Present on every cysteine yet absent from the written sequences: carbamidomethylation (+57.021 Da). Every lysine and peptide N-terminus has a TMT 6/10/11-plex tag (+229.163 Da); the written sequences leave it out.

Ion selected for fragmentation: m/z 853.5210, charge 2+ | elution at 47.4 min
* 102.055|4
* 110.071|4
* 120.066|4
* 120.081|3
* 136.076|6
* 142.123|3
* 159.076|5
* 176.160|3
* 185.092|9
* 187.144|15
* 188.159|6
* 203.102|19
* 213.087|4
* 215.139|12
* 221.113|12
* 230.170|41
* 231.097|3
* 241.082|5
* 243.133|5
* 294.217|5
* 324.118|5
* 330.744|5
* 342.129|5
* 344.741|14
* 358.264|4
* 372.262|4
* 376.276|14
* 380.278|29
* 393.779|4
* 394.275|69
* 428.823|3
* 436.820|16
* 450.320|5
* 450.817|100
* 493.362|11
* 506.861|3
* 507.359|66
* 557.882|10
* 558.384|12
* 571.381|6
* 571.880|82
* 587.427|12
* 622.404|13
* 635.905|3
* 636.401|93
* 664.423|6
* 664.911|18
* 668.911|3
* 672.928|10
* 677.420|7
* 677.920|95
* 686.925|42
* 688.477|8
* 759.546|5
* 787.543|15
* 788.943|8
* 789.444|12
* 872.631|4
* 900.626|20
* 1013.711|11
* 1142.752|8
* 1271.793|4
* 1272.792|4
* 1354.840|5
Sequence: KTVIIEETITT
Reliability: 99%
Also possible: nothing close
Mods: only the fixed ones; Molecular formula: C71[13C]8H138N14[15N]2O24; Calculated monoisotopic mass: 1705.0279 Da; Precursor mass error: -0.3 ppm; Matched intensity: 57%; Bonds covered: 10 of 10; Observed mass: 1705.027 Da; Cleavage: one end was not made by the enzyme
Fragment assignments: 102.055 is y1-H2O; 120.066 is y1; 187.144 is int. TI-CO; 203.102 is y2-H2O; 213.087 is int. ET-H2O; 215.139 is int. TI; 221.113 is y2; 230.170 is whole tag; 231.097 is int. ET; 243.133 is int. IE; 507.359 is b5^2; 571.880 is b6^2; 587.427 is b1; 636.401 is b7^2; 677.920 is b8-H2O^2; 686.925 is b8^2; 688.477 is b2; 759.546 is a3; 787.543 is b3; 872.631 is a4; 900.626 is b4; 1013.711 is b5; 1142.752 is b6; 1271.793 is b7; 1272.792 is b7+i; 1354.840 is b8-H2O

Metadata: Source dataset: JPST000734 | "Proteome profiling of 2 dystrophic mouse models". Taxon: Mus musculus. Sample conditions: strain: C57BL/6 background; material: tibialis anterior muscle; health: mixed: healthy and Duchenne muscular dystrophy models; multiplexed genotypes: wild type, mdx, mdx52 (3 mice each); fraction: IEF fraction 57. Proteins were digested with trypsin. Measured on Q Exactive (HCD).